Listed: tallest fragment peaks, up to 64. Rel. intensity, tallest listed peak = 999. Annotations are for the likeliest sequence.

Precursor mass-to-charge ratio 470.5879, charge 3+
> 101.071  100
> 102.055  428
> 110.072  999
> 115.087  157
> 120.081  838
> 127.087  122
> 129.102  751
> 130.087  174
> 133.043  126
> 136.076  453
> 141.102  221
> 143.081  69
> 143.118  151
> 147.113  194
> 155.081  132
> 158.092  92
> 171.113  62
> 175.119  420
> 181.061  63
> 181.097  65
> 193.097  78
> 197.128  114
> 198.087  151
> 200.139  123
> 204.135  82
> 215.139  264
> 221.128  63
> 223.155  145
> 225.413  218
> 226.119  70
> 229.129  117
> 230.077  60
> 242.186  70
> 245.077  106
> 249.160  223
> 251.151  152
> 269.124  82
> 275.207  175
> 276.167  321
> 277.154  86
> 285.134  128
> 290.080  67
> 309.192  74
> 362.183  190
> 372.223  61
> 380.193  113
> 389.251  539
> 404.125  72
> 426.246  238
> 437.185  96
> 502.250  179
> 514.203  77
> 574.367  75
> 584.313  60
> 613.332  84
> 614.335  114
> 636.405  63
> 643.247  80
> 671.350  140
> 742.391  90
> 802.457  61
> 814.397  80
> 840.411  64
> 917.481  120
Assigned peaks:
102.055  a1
110.072  imm. H
158.092  y1-NH3
175.119  y1
215.139  a2
276.167  y2
362.183  b3-H2O
372.223  y3-NH3
380.193  b3
389.251  y3
502.250  b8-H2O++
574.367  y4
584.313  y9++
802.457  y6
917.481  y7
Peptide matches:
1. ELHLDNNK[Carbamidomethyl]LTR - fairly high
PTMs: carbamidomethylation on K8
Calculated monoisotopic mass: 1408.7423 Da
Precursor error: -0.3 ppm
Backbone bonds with an ion: 8 of 10
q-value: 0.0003
Organism: Homo sapiens
Precursor neutral mass: 1408.742 Da
Residues whose order the peaks leave open: E1-L2

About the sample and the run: Sample species: Homo sapiens. The sample: material: Achilles tendon biopsy; clinical group: acute Achilles tendon rupture; method: C18 nanoLC, Q Exactive HF, data-dependent HCD. Protease for the digest: trypsin. The method of fragmentation was HCD.